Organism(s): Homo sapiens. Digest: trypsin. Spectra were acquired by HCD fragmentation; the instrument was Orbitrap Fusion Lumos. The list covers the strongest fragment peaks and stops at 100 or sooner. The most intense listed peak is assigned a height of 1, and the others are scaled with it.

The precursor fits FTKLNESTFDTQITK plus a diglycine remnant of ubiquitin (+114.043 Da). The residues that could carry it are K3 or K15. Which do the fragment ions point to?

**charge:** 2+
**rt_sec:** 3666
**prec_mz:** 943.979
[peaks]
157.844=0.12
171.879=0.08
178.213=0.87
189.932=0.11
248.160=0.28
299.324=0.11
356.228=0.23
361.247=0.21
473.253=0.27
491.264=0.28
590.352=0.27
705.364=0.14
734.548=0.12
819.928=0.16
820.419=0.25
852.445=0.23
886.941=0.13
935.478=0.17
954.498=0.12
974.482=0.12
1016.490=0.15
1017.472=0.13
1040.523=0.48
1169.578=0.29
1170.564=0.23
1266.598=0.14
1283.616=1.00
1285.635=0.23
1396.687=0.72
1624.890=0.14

FTK[GG]LNESTFDTQITK, with K3 as the site. K3, not K15, is consistent with y9 at 1040.523, y10 at 1169.578 and y12 at 1396.687.

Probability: 99%
Assignments: {"y2": 248.160, "internal K[GG]L": 356.228, "y3": 361.247, "b3-18": 473.253, "b3": 491.264, "y5": 590.352, "y13^2": 819.928, "y7": 852.445, "precursor-17^2": 935.478, "y9": 1040.523, "y10": 1169.578, "y11-17": 1266.598, "y11": 1283.616, "y12": 1396.687}